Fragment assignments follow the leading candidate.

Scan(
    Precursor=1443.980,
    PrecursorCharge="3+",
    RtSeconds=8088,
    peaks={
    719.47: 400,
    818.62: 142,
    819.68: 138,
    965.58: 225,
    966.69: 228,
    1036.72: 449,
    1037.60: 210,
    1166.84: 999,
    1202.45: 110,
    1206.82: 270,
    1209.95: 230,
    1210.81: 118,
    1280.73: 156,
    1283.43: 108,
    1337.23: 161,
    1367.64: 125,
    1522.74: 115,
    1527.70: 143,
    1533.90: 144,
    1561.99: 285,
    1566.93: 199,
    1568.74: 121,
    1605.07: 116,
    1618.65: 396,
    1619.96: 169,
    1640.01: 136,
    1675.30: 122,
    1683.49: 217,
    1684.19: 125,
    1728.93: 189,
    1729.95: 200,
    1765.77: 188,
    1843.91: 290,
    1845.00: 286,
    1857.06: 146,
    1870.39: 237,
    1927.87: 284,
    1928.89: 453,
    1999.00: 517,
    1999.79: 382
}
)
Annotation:
y(6)	719.47
y(7) +V	818.62
y(8) +F	965.58
y(9) +A	1036.72
y(11) +GI	1206.82
y(15)	1728.93
y(16) +D	1843.91
y(20)(2+)	1166.84
y(21)(2+) +A	1202.45
b(11)	1280.73
b(14) +C(cam)GA	1568.74
b(18)	1927.87
b(19) +A	1999.00
b(31)(2+)	1683.49
b(34)(2+) or b(17)	1857.06
y(9) 13C	1037.60
y(15) 13C	1729.95
y(16) 13C	1845.00
Sequence: YTIVDKDTC(cam)IAC(cam)GAC(cam)GAAAPDIYDYDDEGIAFVTLDENK 0.90
PTMs: carbamidomethylation on C9, carbamidomethylation on C12 and carbamidomethylation on C15; Monoisotopic mass: 4328.9076 Da; Intensity explained: 55%; Backbone bonds with an ion: 11 of 38; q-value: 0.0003; Protein: Ferredoxin (fer, P50727); Position in protein: 4-42; Measured neutral mass: 4328.918 Da; Residues whose order the peaks leave open: Y1-A11, C12-A14, C15-A18, P20-Y23, Y25-E28, G29-I30, T34-K39

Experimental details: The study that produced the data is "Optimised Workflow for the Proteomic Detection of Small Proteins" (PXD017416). Sample from Bacillus subtilis subsp. subtilis str. 168. It compares small protein enrichment on small-pore solid phase material, alternative proteases to trypsin (Lys-C, Arg-C, chymotrypsin) and a proteogenomic search database, and applies the protocol to cells grown under 14 conditions. Recorded for this sample: strain: 168 trp+; material: cells; extract: trypsin digest; method: LTQ Orbitrap Elite, CID. Proteolysis: trypsin. The data were collected using CID fragmentation. Expect fragment mass errors of up to 0.5 m/z.